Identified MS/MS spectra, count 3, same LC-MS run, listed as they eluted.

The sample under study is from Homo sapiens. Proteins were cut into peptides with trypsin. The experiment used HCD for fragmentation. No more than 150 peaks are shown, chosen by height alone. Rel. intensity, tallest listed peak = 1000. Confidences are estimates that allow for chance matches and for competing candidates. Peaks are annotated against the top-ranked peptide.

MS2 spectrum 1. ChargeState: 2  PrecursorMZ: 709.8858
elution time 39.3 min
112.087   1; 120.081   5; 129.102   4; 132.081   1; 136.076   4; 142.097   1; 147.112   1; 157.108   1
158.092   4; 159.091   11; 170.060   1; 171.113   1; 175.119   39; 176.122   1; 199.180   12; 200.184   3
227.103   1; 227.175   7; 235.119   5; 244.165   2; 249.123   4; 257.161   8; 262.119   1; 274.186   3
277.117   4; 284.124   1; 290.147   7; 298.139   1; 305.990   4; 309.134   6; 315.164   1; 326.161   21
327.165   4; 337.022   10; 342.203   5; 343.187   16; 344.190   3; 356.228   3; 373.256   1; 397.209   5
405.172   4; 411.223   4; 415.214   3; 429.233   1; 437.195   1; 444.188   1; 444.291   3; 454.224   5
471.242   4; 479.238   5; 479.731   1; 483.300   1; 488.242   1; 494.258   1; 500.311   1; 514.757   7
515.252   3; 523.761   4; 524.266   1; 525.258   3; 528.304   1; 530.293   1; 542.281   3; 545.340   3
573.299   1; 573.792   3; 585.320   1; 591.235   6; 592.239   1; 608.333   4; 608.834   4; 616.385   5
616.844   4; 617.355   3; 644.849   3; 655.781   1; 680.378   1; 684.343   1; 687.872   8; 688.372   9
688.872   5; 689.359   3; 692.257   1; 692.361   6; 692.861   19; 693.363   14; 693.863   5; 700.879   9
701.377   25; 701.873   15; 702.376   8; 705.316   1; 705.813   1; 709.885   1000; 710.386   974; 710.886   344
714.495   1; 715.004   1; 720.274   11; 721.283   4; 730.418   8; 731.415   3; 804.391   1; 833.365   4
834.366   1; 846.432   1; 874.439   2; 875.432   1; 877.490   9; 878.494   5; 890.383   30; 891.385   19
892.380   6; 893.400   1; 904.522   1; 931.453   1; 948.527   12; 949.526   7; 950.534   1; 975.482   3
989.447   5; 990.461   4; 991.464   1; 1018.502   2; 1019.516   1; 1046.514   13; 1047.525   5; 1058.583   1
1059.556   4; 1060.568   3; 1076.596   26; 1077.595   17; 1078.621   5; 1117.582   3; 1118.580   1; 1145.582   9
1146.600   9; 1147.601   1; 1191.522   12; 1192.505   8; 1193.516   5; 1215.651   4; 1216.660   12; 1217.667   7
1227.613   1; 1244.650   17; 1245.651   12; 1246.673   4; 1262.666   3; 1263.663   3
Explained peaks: y1 = 175.119; y2 = 274.186; y3 = 373.256; y4 = 444.291; y5 = 545.340; y6 = 616.385; y7 = 730.418; y8 = 877.490; y9 = 948.527; y10 = 1076.596; y11^2 = 616.844; b2 = 343.187; b3 = 471.242; b4 = 542.281; b5 = 689.359; b7 = 874.439; b8 = 975.482; b8^2 = 488.242; b9 = 1046.514; b9^2 = 523.761; b10 = 1145.582; b10^2 = 573.299; b11 = 1244.650; y1-H2O = 157.108; y1-NH3 = 158.092; y2-NH3 = 257.161; y3-NH3 = 356.228; y5-NH3 = 528.304; y10-H2O = 1058.583; y10-NH3 = 1059.556; y11-NH3 = 1215.651; y11-NH3^2 = 608.333; b2-NH3 = 326.161; b3-NH3 = 454.224; b4-NH3 = 525.258; b8-H2O^2 = 479.238; b8-NH3^2 = 479.731; b9-H2O^2 = 514.757; b9-NH3^2 = 515.252; b11-NH3 = 1227.613; a7 = 846.432; a10 = 1117.582; a11 = 1216.660; parent-H2O^2 = 700.879; parent-NH3^2 = 701.377; parent^2 = 709.885; internal-AV = 171.113; internal-FN = 262.119; imm(R-NH3) = 112.087; imm(F) = 120.081; imm(W) = 159.091; y1 M+1 = 176.122; b2-NH3 M+1 = 327.165; b2 M+1 = 344.190; b9^2 M+1 = 524.266; y11-NH3^2 M+1 = 608.834; parent-NH3^2 M+1 = 701.873; parent-NH3^2 M+2 = 702.376; parent^2 M+1 = 710.386; parent^2 M+2 = 710.886; y7 M+1 = 731.415; y8 M+1 = 878.494; y9 M+1 = 949.526; y9 M+2 = 950.534; b9 M+1 = 1047.525; y10-NH3 M+1 = 1060.568; y10 M+1 = 1077.595; a10 M+1 = 1118.580; a11 M+1 = 1217.667; b11 M+1 = 1245.651
Assignment: WRQAFNATAVVR
Chance of being right: 0.99
Lower-ranked matches: none in contention
Molecular formula: C64H99N21O16
Calculated mass: 1417.7579 Da

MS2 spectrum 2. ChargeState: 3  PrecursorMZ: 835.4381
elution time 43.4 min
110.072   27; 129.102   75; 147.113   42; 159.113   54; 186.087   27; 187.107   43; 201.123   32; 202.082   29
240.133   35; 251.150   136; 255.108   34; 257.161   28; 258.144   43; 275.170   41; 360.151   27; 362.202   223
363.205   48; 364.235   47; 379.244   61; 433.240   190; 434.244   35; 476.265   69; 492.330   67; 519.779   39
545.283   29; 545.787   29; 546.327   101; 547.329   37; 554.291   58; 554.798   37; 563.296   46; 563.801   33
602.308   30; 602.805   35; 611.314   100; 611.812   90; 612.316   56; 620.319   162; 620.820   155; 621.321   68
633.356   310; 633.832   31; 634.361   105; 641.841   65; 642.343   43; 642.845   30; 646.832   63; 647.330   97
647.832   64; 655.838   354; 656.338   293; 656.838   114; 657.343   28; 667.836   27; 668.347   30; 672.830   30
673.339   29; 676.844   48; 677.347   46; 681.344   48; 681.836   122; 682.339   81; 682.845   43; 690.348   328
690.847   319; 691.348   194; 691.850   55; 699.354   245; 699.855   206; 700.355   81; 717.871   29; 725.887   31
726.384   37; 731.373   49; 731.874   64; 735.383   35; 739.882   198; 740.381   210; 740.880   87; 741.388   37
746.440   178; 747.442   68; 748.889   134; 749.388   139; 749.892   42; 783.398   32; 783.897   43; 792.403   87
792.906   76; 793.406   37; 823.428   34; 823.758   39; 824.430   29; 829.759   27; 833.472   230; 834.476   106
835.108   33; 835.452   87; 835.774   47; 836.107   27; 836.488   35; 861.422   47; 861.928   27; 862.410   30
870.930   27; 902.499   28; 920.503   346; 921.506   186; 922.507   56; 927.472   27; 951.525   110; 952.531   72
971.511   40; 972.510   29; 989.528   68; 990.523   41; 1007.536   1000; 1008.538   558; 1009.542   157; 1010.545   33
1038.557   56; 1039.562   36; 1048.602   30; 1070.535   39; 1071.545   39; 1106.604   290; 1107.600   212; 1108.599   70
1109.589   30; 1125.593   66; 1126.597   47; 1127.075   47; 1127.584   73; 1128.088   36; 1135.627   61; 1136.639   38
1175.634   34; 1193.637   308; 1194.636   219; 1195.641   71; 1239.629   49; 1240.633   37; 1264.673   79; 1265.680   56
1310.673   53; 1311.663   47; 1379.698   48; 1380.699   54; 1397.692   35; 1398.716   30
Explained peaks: y1 = 147.113; y2 = 275.170; y3 = 362.202; y4 = 433.240; y5 = 546.327; y6 = 633.356; y7 = 746.440; y8 = 833.472; y9 = 920.503; y10 = 1007.536; y11 = 1106.604; y12 = 1193.637; y13 = 1264.673; b3 = 379.244; b4 = 492.330; b9 = 951.525; b9^2 = 476.265; b10 = 1038.557; b10^2 = 519.779; b11 = 1125.593; b11^2 = 563.296; b12 = 1239.629; b12^2 = 620.319; b13 = 1310.673; b13^2 = 655.838; b14 = 1397.692; b14^2 = 699.354; b15^2 = 748.889; b16^2 = 792.403; b22^2 = 1071.545; y1-H2O = 129.102; y2-H2O = 257.161; y2-NH3 = 258.144; y9-H2O = 902.499; y10-H2O = 989.528; y12-H2O = 1175.634; y14-NH3^2 = 681.344; b11-H2O^2 = 554.291; b12-H2O^2 = 611.314; b13-H2O^2 = 646.832; b13-NH3^2 = 647.330; b14-H2O = 1379.698; b14-H2O^2 = 690.348; b15-H2O^2 = 739.882; b15-NH3^2 = 740.381; b16-H2O^2 = 783.398; b16-NH3^2 = 783.897; b18-NH3^2 = 870.930; parent^3 = 835.108; internal-SV-CO = 159.113; internal-NA = 186.087; internal-SV = 187.107; internal-SL = 201.123; internal-SN = 202.082; internal-LH = 251.150; internal-SSNA = 360.151; internal-LHL = 364.235; imm(H) = 110.072; y3 M+1 = 363.205; y4 M+1 = 434.244; y5 M+1 = 547.329; b11-H2O^2 M+1 = 554.798; b11^2 M+1 = 563.801; b12-H2O^2 M+1 = 611.812; b12-H2O^2 M+2 = 612.316; b12^2 M+1 = 620.820; b12^2 M+2 = 621.321; y6 M+1 = 634.361; b13-NH3^2 M+1 = 647.832; b13^2 M+1 = 656.338; b13^2 M+2 = 656.838; b13^2 M+3 = 657.343; b14-H2O^2 M+1 = 690.847; b14-H2O^2 M+2 = 691.348; b14-H2O^2 M+3 = 691.850; b14^2 M+1 = 699.855; b14^2 M+2 = 700.355; b15-NH3^2 M+1 = 740.880; b15-NH3^2 M+2 = 741.388; y7 M+1 = 747.442; b15^2 M+1 = 749.388; b15^2 M+2 = 749.892; b16^2 M+1 = 792.906; b16^2 M+2 = 793.406; y8 M+1 = 834.476; y9 M+1 = 921.506; y9 M+2 = 922.507; b9 M+1 = 952.531; y10-H2O M+1 = 990.523; y10 M+1 = 1008.538; y10 M+2 = 1009.542; y10 M+3 = 1010.545; b10 M+1 = 1039.562; y11 M+1 = 1107.600; y11 M+2 = 1108.599; b11 M+1 = 1126.597; y12 M+1 = 1194.636; y12 M+2 = 1195.641; b12 M+1 = 1240.633; y13 M+1 = 1265.680; b14-H2O M+1 = 1380.699
Assignment: KLHLGSSLDSSNASVSSSLSLASQK isolated at M+1
Chance of being right: 0.90
Lower-ranked matches: none in contention
Molecular formula: C104H179N31O40
Calculated mass: 2502.2926 Da

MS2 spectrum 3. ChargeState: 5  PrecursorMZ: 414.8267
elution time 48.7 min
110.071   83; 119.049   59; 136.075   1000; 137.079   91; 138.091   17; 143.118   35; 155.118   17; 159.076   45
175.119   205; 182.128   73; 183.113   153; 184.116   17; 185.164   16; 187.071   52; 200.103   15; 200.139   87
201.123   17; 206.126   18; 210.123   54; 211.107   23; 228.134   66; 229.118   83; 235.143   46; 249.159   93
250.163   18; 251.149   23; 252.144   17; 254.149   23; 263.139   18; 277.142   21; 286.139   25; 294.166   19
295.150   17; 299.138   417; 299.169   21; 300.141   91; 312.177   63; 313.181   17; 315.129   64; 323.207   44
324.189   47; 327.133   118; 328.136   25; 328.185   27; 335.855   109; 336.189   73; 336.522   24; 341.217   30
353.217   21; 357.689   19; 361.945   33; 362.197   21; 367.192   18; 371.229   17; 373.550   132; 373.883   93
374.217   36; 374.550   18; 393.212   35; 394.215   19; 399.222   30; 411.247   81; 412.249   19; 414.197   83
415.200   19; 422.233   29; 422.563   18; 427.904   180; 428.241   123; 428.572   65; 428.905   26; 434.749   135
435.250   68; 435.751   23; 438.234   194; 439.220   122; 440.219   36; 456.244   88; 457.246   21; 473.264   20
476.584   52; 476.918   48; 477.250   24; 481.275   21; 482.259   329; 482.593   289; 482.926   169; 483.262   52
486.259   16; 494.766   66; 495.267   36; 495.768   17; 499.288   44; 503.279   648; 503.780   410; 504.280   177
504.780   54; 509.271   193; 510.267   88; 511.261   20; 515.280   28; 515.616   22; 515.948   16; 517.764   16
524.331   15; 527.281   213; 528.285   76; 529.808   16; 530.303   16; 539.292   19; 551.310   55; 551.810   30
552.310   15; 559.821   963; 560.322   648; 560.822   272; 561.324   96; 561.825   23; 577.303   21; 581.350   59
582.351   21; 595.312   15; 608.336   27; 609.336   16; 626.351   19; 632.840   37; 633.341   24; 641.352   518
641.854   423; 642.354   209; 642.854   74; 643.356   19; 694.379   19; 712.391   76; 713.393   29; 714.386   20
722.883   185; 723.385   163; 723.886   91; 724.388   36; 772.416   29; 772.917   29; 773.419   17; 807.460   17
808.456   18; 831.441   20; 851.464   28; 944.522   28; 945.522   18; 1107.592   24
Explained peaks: y1 = 175.119; y2 = 312.177; y3 = 411.247; y3^2 = 206.126; y4 = 524.331; y5 = 581.350; y6 = 712.391; y7^2 = 434.749; y8^2 = 503.279; y8^3 = 335.855; y9^2 = 559.821; y9^3 = 373.550; y10^2 = 641.352; y10^3 = 427.904; y11^2 = 722.883; y11^3 = 482.259; y12^2 = 772.416; y12^3 = 515.280; y14^3 = 577.303; b2 = 228.134; b3 = 341.217; b4 = 456.244; b5 = 527.281; b6 = 626.351; y2-H2O = 294.166; y2-NH3 = 295.150; y7-NH3 = 851.464; y8-NH3^2 = 494.766; y9-NH3^2 = 551.310; y10-NH3^2 = 632.840; b2-H2O = 210.123; b2-NH3 = 211.107; b3-H2O = 323.207; b3-NH3 = 324.189; b4-H2O = 438.234; b4-NH3 = 439.220; b5-H2O = 509.271; b6-H2O = 608.336; a2 = 200.139; a5 = 499.288; internal-DA-CO = 159.076; internal-DA = 187.071; internal-LD-CO = 201.123; internal-LD = 229.118; internal-VY-CO = 235.143; internal-LH = 251.149; internal-VY = 263.139; internal-DAV = 286.139; internal-YY-CO = 299.138; internal-YY = 327.133; internal-VLD = 328.185; internal-VLDA = 399.222; internal-YYL = 440.219; imm(H) = 110.071; imm(Y) = 136.075; imm(Y) M+1 = 137.079; internal-YY-CO M+1 = 300.141; y2 M+1 = 313.181; internal-YY M+1 = 328.136; y8^3 M+1 = 336.189; y8^3 M+2 = 336.522; y9^3 M+1 = 373.883; y9^3 M+2 = 374.217; y9^3 M+3 = 374.550; y3 M+1 = 412.249; y10^3 M+1 = 428.241; y10^3 M+2 = 428.572; y10^3 M+3 = 428.905; y7^2 M+1 = 435.250; y7^2 M+2 = 435.751; b4 M+1 = 457.246; y11^3 M+1 = 482.593; y11^3 M+2 = 482.926; y11^3 M+3 = 483.262; y8-NH3^2 M+1 = 495.267; y8-NH3^2 M+2 = 495.768; y8^2 M+1 = 503.780; y8^2 M+2 = 504.280; y8^2 M+3 = 504.780; y12^3 M+1 = 515.616; y12^3 M+2 = 515.948; b5 M+1 = 528.285; y9-NH3^2 M+1 = 551.810; y9-NH3^2 M+2 = 552.310; y9^2 M+1 = 560.322; y9^2 M+2 = 560.822; y9^2 M+3 = 561.324; y5 M+1 = 582.351; b6-H2O M+1 = 609.336; y10-NH3^2 M+1 = 633.341; y10^2 M+1 = 641.854; y10^2 M+2 = 642.354; y10^2 M+3 = 642.854; y6 M+1 = 713.393; y11^2 M+1 = 723.385; y11^2 M+2 = 723.886; y11^2 M+3 = 724.388; y12^2 M+1 = 772.917; y12^2 M+2 = 773.419
Assignment: QVLDAVYYLHRMGIVHR
Chance of being right: 0.99
Lower-ranked matches: none in contention
Molecular formula: C94H148N28O23S
Calculated mass: 2069.0993 Da